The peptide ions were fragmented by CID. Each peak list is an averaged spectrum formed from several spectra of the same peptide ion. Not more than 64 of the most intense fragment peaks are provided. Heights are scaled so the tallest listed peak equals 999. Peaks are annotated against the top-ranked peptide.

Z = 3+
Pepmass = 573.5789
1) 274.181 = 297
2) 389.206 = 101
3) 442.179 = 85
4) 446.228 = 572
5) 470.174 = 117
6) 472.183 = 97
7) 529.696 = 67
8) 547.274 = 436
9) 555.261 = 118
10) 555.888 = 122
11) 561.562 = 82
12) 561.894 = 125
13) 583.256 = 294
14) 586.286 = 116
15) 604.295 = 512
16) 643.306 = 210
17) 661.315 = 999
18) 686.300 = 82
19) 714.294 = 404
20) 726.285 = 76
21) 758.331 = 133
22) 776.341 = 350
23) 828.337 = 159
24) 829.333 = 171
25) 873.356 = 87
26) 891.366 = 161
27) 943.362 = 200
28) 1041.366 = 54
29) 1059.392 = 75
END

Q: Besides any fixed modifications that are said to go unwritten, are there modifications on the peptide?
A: No modification to report.

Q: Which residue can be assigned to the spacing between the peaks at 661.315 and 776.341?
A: Gap of 115.026 observed, consistent with residue mass 115.027 for aspartate (D).

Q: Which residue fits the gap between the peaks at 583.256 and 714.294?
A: Taking the difference yields 131.038, in agreement with methionine (M), residue mass 131.040.

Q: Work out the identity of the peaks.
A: 274.181 (y2), 389.206 (y3), 442.179 (a5), 446.228 (y4), 470.174 (b5), 472.183 (b9^2+), 529.696 (b10^2+), 547.274 (y5), 555.261 (a6), 583.256 (b6), 586.286 (y6-18), 604.295 (y6), 643.306 (y7-18), 661.315 (y7), 686.300 (a7), 714.294 (b7), 758.331 (y8-18), 776.341 (y8), 828.337 (b8), 873.356 (y9-18), 891.366 (y9), 943.362 (b9), 1041.366 (b10-17)

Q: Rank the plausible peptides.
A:
1. GGSMHLMNDDGGTGDVR, very high, 99%

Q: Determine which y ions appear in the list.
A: y2, y3, y4, y5, y6, y7, y8 and y9.